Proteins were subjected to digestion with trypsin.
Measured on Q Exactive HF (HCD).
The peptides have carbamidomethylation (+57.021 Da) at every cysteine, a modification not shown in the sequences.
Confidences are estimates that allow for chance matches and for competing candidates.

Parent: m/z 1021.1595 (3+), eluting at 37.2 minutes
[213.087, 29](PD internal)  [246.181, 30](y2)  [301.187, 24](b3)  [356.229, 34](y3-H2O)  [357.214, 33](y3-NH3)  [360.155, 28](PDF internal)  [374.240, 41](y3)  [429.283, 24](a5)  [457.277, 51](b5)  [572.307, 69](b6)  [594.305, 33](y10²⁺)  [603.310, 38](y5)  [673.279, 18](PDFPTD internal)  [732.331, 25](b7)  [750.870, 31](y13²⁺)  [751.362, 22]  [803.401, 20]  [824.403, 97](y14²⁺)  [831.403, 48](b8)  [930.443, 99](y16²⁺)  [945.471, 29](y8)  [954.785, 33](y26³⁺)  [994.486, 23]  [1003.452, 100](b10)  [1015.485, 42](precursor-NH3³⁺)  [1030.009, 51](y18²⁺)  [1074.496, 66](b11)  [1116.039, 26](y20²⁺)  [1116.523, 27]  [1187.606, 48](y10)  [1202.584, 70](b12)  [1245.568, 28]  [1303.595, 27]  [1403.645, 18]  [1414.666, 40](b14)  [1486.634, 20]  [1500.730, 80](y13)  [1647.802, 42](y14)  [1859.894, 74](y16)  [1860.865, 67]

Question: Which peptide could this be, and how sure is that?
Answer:
* KATGVDCVGDAKPDFPTDLEARDNDQVK [0.99]